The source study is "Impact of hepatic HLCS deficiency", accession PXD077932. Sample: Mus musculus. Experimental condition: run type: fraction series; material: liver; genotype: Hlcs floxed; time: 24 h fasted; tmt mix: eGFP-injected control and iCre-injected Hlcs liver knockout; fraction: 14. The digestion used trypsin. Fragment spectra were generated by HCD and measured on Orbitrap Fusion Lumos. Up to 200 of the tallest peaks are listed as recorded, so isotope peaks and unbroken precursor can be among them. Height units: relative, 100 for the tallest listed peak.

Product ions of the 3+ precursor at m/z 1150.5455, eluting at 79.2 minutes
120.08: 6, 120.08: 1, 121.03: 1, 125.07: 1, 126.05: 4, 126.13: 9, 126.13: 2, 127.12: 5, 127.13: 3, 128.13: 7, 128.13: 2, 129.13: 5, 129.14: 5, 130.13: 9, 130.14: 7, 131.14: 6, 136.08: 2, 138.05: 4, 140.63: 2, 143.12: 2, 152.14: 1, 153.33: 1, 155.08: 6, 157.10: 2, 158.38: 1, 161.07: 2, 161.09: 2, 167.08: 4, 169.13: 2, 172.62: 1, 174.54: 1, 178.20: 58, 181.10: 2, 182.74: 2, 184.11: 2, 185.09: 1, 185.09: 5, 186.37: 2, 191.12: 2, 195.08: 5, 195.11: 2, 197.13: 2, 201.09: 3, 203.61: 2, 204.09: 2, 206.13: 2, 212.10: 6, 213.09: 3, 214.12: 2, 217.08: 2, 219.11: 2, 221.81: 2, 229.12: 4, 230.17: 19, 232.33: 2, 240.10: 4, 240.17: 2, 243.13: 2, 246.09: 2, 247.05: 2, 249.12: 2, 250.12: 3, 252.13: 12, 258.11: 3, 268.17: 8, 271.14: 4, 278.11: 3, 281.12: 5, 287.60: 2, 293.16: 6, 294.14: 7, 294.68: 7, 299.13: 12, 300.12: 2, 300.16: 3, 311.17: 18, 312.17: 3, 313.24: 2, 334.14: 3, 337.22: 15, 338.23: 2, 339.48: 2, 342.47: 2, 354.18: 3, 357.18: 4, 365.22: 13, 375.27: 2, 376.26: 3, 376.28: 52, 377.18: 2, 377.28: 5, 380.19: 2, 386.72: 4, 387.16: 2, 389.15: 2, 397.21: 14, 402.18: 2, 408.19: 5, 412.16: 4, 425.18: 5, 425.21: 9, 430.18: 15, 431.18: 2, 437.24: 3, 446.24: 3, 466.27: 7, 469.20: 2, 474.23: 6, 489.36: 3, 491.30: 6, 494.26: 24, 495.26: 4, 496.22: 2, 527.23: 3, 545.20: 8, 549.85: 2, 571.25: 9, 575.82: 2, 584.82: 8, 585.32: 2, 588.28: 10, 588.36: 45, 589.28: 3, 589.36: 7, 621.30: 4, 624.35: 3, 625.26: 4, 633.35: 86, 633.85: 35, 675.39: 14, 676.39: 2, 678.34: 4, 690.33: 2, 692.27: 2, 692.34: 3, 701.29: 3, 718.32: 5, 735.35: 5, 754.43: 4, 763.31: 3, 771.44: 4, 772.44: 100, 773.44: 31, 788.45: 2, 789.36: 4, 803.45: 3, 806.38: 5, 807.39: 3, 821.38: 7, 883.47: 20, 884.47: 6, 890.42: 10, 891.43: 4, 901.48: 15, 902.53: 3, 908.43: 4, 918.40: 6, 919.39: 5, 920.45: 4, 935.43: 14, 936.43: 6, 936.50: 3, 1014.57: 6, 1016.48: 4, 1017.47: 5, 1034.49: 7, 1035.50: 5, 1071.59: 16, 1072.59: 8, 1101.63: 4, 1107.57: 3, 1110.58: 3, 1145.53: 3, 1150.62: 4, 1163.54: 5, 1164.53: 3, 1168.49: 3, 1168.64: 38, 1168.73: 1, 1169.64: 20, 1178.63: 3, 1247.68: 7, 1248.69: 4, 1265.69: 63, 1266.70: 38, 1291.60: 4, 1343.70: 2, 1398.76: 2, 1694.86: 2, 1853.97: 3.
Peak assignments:
- y(1) +K(+229.16), 376.28
- y(2) +D, 491.30
- y(3) +P, 588.36
- y(3)++, 294.68
- y(4) +S, 675.39
- y(5) +P, 772.44
- y(5)++, 386.72
- y(6) +E, 901.48
- y(7) +I, 1014.57
- y(8) +G, 1071.59
- y(9) +P, 1168.64
- y(9)++, 584.82
- y(10) +P, 1265.69
- y(10)++, 633.35
- y(14), 1694.86
- b(2) +NP, 212.10
- b(3) +V, 311.17
- b(4) +N, 425.21
- b(5) +Y, 588.28
- b(6) +F, 735.35
- b(7) +A, 806.38
- b(8) +E, 935.43
- b(9) +V, 1034.49
- b(10) +E, 1163.54
- b(11) +Q, 1291.60
- y(5)-H2O, 754.43
- y(6)-H2O, 883.47
- y(9)-H2O++, 575.82
- y(10)-H2O, 1247.68
- y(10)-H2O++, 624.35
- b(2)-NH3, 195.08
- b(3)-H2O, 293.16
- b(3)-NH3, 294.14
- b(4)-NH3, 408.19
- b(5)-NH3, 571.25
- b(6)-NH3, 718.32
- b(7)-NH3, 789.36
- b(8)-NH3, 918.40
- b(9)-H2O, 1016.48
- b(9)-NH3, 1017.47
- b(10)-H2O, 1145.53
- a(2), 184.11
- int(PG), 155.08
- int(PS-CO), 157.10
- int(PS-H2O), 167.08
- int(PV-CO), 169.13
- int(PS), 185.09
- int(FA-CO), 191.12
- int(PP), 195.11
- int(PV), 197.13
- int(AE), 201.09
- int(DP), 213.09
- int(VN), 214.12
- int(FA), 219.11
- int(EV), 229.12
- int(EQ-H2O), 240.10
- int(IE), 243.13
- int(NM), 246.09
- int(NY-CO), 250.12
- int(PPG), 252.13
- int(EQ), 258.11
- int(PGI), 268.17
- int(NY), 278.11
- int(PSN-H2O), 281.12
- int(PSN), 299.13
- int(DPS), 300.12
- int(AEV), 300.16
- int(AFD), 334.14
- int(VEQ), 357.18
- int(PPGI), 365.22
- int(VNY), 377.18
- int(EQM), 389.15
- int(PGIE), 397.21
- int(NYF), 425.18
- int(PSNM), 430.18
- int(PVNY), 474.23
- int(PPGIE), 494.26
- int(NYFA), 496.22
- int(PSNMP), 527.23
- int(PVNYF), 621.30
- int(PVNYFA), 692.34
- imm. F, 120.08
- imm. Y, 136.08
- whole tag, 230.17
- reporter ion, 126.13
- reporter ion, 126.13
- reporter ion, 127.12
- reporter ion, 127.13
- reporter ion, 128.13
- reporter ion, 128.13
- reporter ion, 129.13
- reporter ion, 129.14
- reporter ion, 130.13
- reporter ion, 130.14
- reporter ion, 131.14
- b(3) isotope, 312.17
- y(1) isotope, 377.28
- int(PSNM) isotope, 431.18
- int(PPGIE) isotope, 495.26
- y(9)++ isotope, 585.32
- b(5) isotope, 589.28
- y(3) isotope, 589.36
- y(10)++ isotope, 633.85
- y(4) isotope, 676.39
- y(5) isotope, 773.44
- b(7) isotope, 807.39
- y(6)-H2O isotope, 884.47
- b(8) isotope, 936.43
- b(9) isotope, 1035.50
- y(8) isotope, 1072.59
- b(10) isotope, 1164.53
- y(9) isotope, 1169.64
- y(10)-H2O isotope, 1248.69
- y(10) isotope, 1266.70
Proposed peptide: NPVNYFAEVEQMAFDPSNMPPGIEPSPDK(+229.16) 99%
Mods: a TMT 6/10/11-plex tag on K29; Elemental formula: C151[13C]4H230N35[15N]O49S2; Precursor mass error: -0.3 ppm; Backbone bonds with an ion: 21 of 28; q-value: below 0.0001; From protein: Catalase (Cat, P24270); Location: 321-349; Organism: Mus musculus; Precursor neutral mass: 3448.615 Da